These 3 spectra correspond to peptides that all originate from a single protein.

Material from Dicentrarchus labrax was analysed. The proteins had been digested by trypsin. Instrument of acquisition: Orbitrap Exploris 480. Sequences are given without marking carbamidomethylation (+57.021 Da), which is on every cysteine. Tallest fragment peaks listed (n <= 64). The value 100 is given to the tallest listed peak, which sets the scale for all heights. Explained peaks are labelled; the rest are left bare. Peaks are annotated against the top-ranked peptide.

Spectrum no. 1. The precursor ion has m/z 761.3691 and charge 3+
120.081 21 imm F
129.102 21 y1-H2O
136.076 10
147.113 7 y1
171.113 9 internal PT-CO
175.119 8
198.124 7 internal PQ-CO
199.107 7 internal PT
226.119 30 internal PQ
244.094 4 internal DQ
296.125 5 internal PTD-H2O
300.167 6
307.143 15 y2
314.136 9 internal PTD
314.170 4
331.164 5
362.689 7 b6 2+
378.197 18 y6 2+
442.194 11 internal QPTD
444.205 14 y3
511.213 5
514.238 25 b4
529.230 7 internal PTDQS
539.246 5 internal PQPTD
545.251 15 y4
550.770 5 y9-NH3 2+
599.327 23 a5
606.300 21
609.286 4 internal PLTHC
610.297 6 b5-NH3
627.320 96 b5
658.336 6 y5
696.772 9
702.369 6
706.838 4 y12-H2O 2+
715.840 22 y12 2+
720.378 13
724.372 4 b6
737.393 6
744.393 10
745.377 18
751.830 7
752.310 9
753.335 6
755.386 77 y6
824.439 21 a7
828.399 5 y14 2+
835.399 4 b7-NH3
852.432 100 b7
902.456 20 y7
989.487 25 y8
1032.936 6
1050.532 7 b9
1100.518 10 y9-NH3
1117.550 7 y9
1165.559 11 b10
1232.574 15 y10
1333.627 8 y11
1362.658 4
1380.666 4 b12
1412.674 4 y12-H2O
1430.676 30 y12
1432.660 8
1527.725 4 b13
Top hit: DRNQLPQPTDQSFPLTHCK
Certainty: near certain
Runners-up: none close

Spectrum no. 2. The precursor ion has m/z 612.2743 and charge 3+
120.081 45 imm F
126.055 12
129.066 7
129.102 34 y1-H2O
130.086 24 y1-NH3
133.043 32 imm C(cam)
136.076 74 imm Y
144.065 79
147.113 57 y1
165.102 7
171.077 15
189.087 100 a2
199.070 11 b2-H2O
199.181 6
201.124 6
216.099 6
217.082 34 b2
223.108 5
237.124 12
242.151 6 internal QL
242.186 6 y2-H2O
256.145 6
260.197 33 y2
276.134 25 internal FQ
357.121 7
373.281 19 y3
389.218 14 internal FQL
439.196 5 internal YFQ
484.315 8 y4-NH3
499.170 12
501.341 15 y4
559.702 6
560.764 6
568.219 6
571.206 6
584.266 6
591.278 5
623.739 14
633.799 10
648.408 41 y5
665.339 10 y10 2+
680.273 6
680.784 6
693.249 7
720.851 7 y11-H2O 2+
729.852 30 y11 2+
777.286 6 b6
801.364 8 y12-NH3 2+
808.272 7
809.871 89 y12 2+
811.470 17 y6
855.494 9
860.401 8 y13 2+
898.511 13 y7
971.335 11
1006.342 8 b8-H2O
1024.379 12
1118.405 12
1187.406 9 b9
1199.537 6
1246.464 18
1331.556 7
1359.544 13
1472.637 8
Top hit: DTCERDCSYFQLIK
Certainty: near certain
Runners-up: none close

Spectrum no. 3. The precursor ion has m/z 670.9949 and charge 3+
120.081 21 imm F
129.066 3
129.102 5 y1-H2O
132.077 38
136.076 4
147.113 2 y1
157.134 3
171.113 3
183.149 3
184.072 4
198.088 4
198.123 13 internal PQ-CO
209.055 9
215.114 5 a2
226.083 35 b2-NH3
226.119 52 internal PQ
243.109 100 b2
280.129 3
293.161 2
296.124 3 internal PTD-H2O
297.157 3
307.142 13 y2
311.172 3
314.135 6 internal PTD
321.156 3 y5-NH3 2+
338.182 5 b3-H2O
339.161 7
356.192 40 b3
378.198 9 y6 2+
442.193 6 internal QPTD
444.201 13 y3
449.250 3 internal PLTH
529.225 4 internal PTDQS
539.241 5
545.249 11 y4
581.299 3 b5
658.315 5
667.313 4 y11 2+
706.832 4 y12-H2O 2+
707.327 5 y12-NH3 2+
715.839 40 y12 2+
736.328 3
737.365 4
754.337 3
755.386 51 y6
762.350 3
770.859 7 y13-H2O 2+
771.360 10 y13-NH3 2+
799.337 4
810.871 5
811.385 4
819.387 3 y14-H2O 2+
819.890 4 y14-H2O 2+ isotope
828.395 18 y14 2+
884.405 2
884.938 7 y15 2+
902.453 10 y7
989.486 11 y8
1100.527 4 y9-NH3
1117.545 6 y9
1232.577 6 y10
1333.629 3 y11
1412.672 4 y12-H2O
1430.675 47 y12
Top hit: NQLPQPTDQSFPLTHCK
Certainty: near certain
Runners-up: none close

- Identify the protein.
  Integrin beta (LOC127368572, A0A8P4KS23).

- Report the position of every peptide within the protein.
  DTCERDCSYFQLIK (677-690), DRNQLPQPTDQSFPLTHCK (693-711), NQLPQPTDQSFPLTHCK (695-711).

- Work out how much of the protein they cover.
  33 of 820 residues; coverage 4%.